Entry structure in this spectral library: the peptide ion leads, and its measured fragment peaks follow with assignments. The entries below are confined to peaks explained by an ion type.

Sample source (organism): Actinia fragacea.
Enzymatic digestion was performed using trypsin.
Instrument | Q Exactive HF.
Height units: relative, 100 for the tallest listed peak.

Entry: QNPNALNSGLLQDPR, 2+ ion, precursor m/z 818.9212
175.118	8	y1
212.102	10	internal-NP
226.081	10	b2-NH3
243.107	20	b2
272.170	100	y2
283.139	11	internal-PNA
396.224	6	internal-PNAL
508.212	12	b5-NH3
697.872	9	y13 2+
798.444	10	y7
809.907	9	prec-H2O 2+
885.478	10	y8
999.517	28	y9
1183.642	6	y11
1394.726	23	y13
Estimated probability: 0.99

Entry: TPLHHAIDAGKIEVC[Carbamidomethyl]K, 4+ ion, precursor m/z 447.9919
110.071	50	immonium H
129.102	100	y1-H2O
130.086	17	y1-NH3
133.042	12	immonium C(cam)
147.112	28	y1
171.112	17	a2
307.142	25	y2
406.209	17	y3
422.727	23	y15 4+
422.978	23	y15 4+ isotope
452.747	24	y8 2+
493.254	15	y13 3+
510.261	19	y9 2+
517.238	10	y4-H2O
530.947	12	y14 3+
535.252	32	y4
563.299	9	y15 3+
566.801	8	y10 2+
602.320	15	y11 2+
648.334	26	y5
670.849	15	y12 2+
833.450	9	y7
Estimated probability: 0.99

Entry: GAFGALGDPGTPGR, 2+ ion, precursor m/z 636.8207
101.071	2	a2
120.081	30	immonium F
129.066	2	b2
155.081	2	internal-PG
157.133	1	internal-AL-CO
175.118	3	y1
185.128	1	internal-AL
205.097	5	internal-FG
242.150	2	internal-GAL
276.134	10	b3
286.139	2	internal-LGD
305.160	2	a4
312.166	2	y3-NH3
329.192	14	y3
333.155	6	b4
376.197	11	a5
404.192	9	b5
430.239	1	y4
487.262	2	y5
489.280	4	a6
517.274	2	b6
566.303	3	y6-H2O
567.287	2	y6-NH3
584.313	100	y6
699.341	4	y7
756.361	21	y8
869.446	18	y9
940.482	5	y10
997.504	11	y11
Estimated probability: 0.99